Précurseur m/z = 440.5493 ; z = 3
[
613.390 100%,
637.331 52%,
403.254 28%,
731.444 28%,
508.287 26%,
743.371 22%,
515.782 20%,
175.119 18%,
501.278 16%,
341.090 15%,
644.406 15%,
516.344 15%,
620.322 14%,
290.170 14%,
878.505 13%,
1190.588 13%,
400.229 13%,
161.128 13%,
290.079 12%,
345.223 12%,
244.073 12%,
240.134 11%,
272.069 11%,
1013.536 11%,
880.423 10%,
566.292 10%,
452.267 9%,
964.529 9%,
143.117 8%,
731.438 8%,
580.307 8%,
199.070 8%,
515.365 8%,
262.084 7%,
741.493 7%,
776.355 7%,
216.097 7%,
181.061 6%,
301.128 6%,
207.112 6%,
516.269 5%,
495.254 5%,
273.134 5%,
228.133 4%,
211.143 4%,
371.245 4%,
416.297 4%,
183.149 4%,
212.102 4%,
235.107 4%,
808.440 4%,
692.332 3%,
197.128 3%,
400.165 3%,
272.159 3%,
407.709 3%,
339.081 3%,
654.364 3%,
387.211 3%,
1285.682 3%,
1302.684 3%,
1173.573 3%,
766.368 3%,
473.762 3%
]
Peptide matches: no reliable match

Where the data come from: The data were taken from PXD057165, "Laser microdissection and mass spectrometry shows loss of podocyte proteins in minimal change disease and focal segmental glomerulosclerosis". Species of origin: Homo sapiens. Conditions of this sample: material: kidney glomeruli (laser-microdissected, FFPE biopsy); clinical group: membranous nephropathy. Protease used: trypsin. Spectra were acquired on Q Exactive.